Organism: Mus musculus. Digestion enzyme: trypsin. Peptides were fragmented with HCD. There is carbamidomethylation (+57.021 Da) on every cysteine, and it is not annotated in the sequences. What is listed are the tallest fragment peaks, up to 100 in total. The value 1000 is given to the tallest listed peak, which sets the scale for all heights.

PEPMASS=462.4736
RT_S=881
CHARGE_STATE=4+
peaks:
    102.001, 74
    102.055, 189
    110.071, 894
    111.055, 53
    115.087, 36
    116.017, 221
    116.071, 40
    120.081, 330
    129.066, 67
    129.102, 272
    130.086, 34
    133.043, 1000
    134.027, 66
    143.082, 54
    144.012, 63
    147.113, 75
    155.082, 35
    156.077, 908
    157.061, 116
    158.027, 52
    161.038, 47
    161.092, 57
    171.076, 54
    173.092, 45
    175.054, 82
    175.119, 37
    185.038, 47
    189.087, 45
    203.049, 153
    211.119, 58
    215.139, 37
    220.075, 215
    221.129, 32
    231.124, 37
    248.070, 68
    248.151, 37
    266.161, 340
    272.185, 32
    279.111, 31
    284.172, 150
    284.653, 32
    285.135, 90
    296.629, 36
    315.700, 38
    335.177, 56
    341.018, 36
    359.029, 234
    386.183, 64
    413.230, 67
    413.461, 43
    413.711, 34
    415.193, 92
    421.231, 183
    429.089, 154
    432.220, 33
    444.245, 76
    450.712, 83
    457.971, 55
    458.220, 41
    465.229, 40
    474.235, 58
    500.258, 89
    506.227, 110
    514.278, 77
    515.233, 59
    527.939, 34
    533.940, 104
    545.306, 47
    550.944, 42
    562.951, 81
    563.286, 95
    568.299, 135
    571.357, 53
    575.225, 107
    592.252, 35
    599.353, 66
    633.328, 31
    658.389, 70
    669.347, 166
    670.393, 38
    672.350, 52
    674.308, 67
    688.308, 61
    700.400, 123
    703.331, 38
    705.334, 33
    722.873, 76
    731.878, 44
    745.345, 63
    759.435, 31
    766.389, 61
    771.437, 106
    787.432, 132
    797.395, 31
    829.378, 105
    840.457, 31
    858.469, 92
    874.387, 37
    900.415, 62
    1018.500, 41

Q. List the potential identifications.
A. CSTSRLLEACTFHKH, probability 0.99

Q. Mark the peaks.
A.
- immonium E, 102.055
- immonium H, 110.071
- immonium F, 120.081
- a1, 133.043
- y1, 156.077
- int ST-28, 161.092
- int ST-18, 171.076
- int ST, 189.087
- y3^2+, 211.119
- a2, 220.075
- b2, 248.070
- y2-18, 266.161
- y2, 284.172
- y4^2+, 284.653
- int FH, 285.135
- b5^2+, 296.629
- y5^2+, 335.177
- int TFH, 386.183
- int FHK, 413.230
- y6^2+, 415.193
- y3, 421.231
- int STSR, 432.220
- y7^2+, 450.712
- parent-18^4+, 457.971
- parent-17^4+, 458.220
- b8-18^2+, 465.229
- b8^2+, 474.235
- y12^3+, 500.258
- y8-18^2+, 506.227
- int TFHK, 514.278
- y8^2+, 515.233
- y13^3+, 533.940
- y14^3+, 562.951
- y14^3+ isotope, 563.286
- y4, 568.299
- b5-17, 575.225
- b5, 592.252
- y5, 669.347
- b6-17, 688.308
- b6, 705.334
- y6, 829.378
- y7, 900.415
- b9, 1018.500

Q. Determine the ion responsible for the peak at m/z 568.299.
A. The peak at m/z 568.299 comes from y4, that is, the last 4 residues (FHKH), charge 1+.

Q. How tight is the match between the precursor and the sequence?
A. With a calculated m/z of 462.4726, the error comes to +2.1 ppm.

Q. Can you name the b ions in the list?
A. b2, b5, b6, b8 and b9.

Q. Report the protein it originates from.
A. Serotransferrin (Tf, Q921I1), residues 683 to 697.